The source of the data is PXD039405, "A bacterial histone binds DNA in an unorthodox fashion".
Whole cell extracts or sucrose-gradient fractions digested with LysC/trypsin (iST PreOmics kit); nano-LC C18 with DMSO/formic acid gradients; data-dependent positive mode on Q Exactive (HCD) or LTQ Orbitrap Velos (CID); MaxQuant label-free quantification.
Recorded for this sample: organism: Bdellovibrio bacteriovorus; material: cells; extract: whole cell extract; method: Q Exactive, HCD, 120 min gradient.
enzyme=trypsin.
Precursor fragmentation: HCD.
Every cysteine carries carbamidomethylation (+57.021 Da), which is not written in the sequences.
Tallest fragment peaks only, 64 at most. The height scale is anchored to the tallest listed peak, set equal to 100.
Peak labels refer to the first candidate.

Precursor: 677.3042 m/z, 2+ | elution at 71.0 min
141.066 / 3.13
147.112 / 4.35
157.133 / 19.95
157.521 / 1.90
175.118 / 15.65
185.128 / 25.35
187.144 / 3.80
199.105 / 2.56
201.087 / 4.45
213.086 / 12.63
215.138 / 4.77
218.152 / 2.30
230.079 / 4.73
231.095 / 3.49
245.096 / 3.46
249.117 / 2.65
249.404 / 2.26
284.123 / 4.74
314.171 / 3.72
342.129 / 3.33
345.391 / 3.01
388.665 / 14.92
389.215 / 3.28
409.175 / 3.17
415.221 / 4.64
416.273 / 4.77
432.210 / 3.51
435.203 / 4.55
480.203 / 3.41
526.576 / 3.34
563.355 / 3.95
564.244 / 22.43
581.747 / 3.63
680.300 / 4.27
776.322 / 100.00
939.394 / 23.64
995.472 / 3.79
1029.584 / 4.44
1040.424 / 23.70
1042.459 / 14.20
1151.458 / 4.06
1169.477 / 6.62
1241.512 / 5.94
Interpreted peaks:
y1 +R 175.118
y3 +ME 435.203
y4 +E 564.244
y6 +PD 776.322
y6^2 388.665
y7 +Y 939.394
y8 +T 1040.424
y9 +E 1169.477
b2 +LA 185.128
b3 +E 314.171
b4 +T 415.221
y9-H2O 1151.458
a2 157.133
int. AE 201.087
int. PD 213.086
int. PDE 342.129
Proposed peptide: LAETYPDEMER (confidence 0.99)
Modified residues: none
Molecular formula: C57H88N14O22S
Monoisotopic mass: 1352.5918 Da
Error: +1.5 ppm
Intensity explained: 73%
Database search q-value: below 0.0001
Protein: N-acetyltransferase domain-containing protein (B9G79_17290, A0A1Z3NCL4)
Location: 24-34
Species: Bdellovibrio bacteriovorus